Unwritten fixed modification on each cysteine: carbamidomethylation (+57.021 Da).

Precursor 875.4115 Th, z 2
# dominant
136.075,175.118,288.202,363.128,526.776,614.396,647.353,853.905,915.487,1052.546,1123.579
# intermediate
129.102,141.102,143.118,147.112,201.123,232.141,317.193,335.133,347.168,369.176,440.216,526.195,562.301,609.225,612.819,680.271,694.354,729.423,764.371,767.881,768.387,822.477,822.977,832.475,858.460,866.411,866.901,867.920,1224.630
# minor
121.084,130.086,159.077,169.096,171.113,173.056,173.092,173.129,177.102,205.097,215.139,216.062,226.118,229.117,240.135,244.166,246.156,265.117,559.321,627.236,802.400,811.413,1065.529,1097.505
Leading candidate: (+43.01)-GDFYTAHGEDALLAAR (99%)
Formula: C76H112N22O26 | Cleavages seen: 12 of 15 | Organism: Homo sapiens
Annotated peaks:
- Imm-Y, 136.075
- int(TA), 173.092
- y1, 175.118
- b2, 216.062
- y2, 246.156
- int(YT), 265.117
- y3, 317.193
- a3, 335.133
- b3, 363.128
- b4, 526.195
- y10++, 526.776
- y11++, 562.301
- b5-H2O, 609.225
- y12++, 612.819
- y6, 614.396
- b5, 627.236
- b6-H2O, 680.271
- y13++, 694.354
- y7, 729.423
- y14++, 767.881
- y14++ iso1, 768.387
- y8, 858.460
- parent-H2O++, 866.411
- parent-NH3++, 866.901
- y9, 915.487
- y10, 1052.546
- y11, 1123.579
- y12, 1224.630

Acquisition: Organism: Homo sapiens. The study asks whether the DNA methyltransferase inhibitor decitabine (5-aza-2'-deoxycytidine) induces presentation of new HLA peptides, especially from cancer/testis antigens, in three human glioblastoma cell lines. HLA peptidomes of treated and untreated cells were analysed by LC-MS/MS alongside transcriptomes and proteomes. Recorded for this sample: material: glioblastoma cell line cells. Spectra were acquired by HCD fragmentation.